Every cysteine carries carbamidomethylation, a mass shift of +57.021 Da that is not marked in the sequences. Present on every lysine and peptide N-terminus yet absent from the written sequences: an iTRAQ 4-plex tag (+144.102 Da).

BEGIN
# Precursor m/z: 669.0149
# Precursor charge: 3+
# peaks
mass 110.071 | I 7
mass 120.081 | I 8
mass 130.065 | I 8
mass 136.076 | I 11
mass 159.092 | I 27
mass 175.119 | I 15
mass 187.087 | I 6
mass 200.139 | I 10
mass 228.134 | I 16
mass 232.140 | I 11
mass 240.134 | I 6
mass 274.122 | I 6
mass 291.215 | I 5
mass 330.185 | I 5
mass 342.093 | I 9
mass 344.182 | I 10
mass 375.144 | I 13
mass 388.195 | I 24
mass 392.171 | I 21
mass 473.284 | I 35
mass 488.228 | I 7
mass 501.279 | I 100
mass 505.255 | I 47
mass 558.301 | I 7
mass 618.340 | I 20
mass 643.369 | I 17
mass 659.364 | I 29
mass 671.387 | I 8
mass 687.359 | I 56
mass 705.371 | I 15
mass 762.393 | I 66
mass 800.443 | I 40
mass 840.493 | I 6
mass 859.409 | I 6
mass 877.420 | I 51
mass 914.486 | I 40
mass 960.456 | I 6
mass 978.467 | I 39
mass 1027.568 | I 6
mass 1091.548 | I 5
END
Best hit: ENLWLNLTDGSILCGR (confidence 99%)
Elemental formula: C84[13C]3H141N24[15N]O27S
Theoretical neutral mass: 2004.0220 Da
Precursor error: +0.4 ppm
Bonds covered: 14 of 15
Protein's organism: Mus musculus
Residues the ladder does not order: E1-N2
Labelled peaks: 175.12 = y1 | 232.14 = y2 | 392.17 = y3 | 505.26 = y4 | 618.34 = y5 | 705.37 = y6 | 762.39 = y7 | 877.42 = y8 | 978.47 = y9 | 1091.55 = y10 | 388.20 = b2 | 501.28 = b3 | 687.36 = b4 | 800.44 = b5 | 914.49 = b6 | 1027.57 = b7 | 375.14 = y3-NH3 | 488.23 = y4-NH3 | 344.18 = y6-H2O(2+) | 859.41 = y8-H2O | 960.46 = y9-H2O | 473.28 = a3 | 659.36 = a4 | 200.14 = internal NL-CO | 228.13 = internal NL | 274.12 = internal LC | 159.09 = W immonium

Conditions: Organism of origin: Mus musculus. The sample: material: sperm; itraq mix: Cmtm4 knockout and wild type. Proteins were digested with trypsin. MS instrument: Q Exactive.